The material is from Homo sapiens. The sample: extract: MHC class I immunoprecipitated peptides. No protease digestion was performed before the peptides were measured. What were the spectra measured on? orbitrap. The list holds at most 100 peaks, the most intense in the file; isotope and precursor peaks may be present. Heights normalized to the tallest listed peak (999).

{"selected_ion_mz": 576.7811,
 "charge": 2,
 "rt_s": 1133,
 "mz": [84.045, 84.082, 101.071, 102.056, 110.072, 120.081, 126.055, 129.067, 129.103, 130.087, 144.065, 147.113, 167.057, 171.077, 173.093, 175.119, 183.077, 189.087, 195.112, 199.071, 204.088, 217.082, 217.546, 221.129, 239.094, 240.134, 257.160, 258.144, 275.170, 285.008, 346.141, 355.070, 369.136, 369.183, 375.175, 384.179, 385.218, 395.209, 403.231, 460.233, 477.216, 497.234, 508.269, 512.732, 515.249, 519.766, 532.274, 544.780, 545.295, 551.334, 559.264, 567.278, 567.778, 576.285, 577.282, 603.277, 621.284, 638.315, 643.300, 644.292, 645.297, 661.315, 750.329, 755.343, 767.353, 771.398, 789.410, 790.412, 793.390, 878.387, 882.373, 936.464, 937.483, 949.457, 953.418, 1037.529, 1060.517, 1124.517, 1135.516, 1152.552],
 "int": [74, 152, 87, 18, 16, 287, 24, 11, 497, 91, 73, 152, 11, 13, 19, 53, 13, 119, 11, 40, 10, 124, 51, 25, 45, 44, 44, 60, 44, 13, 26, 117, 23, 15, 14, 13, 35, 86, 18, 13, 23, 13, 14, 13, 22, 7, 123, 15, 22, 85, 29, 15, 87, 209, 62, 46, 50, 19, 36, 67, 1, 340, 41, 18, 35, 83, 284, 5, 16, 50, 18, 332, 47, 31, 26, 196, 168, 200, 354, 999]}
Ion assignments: [(84.05, "E-H2O immonium"), (84.08, "K-NH3 immonium"), (101.07, "Q immonium"), (102.06, "E immonium"), (120.08, "F immonium"), (129.10, "y1-H2O"), (130.09, "y1-NH3"), (147.11, "y1"), (189.09, "a2"), (199.07, "b2-H2O"), (217.08, "b2"), (257.16, "y2-H2O"), (258.14, "y2-NH3"), (275.17, "y2"), (346.14, "b3-H2O"), (385.22, "y3-H2O"), (395.21, "y6^2"), (403.23, "y3"), (460.23, "y7-NH3^2"), (515.25, "y4-NH3"), (532.27, "y4"), (567.78, "precursor-H2O^2"), (603.28, "b5-H2O"), (621.28, "b5"), (643.30, "y5-H2O"), (644.29, "y5-NH3"), (645.30, "y5-NH3 13C"), (661.32, "y5"), (750.33, "b6"), (771.40, "y6-H2O"), (789.41, "y6"), (790.41, "y6 13C"), (878.39, "b7"), (1037.53, "y8"), (1152.55, "precursor")]
Call: DTFKEEQQK
Probability: 99%
PTMs: none | Bond coverage: 8 of 8 | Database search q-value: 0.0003 | Taxon: Homo sapiens | Order not fixed by the main ion series: none